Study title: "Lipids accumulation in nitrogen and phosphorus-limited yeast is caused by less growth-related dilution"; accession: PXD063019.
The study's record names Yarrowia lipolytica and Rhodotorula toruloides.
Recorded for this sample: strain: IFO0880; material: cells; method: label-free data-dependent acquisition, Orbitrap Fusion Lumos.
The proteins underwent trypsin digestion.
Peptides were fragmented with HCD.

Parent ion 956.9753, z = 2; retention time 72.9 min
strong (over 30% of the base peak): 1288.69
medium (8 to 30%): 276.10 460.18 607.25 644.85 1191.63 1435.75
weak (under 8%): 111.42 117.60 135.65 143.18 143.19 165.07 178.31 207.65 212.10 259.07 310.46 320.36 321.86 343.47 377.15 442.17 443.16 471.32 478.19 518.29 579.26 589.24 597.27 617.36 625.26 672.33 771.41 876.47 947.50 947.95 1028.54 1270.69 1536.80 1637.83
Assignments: 518.29 (y5); 617.36 (y6); 876.47 (y9); 947.50 (y10); 1191.63 (y12); 1288.69 (y13); 644.85 (y13 2+); 1435.75 (y14); 1536.80 (y15); 1637.83 (y16); 276.10 (b2); 377.15 (b3); 478.19 (b4); 625.26 (b5); 1270.69 (y13-H2O); 212.10 (b2-CH4SO); 259.07 (b2-NH3); 460.18 (b4-H2O); 607.25 (b5-H2O); 597.27 (a5)
Candidate: M(ox)QTTFPPFATSAVSGLNK, secure
PTMs: oxidation on M1; Formula: C85H133N21O27S; Calculated mass: 1911.9400 Da; Mass error: -2.1 ppm; Share of listed intensity explained: 81%; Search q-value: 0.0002; Precursor neutral mass: 1911.936 Da; Residues the ladder does not order: M1-Q2, P7-F8, T10-A12, S14-K18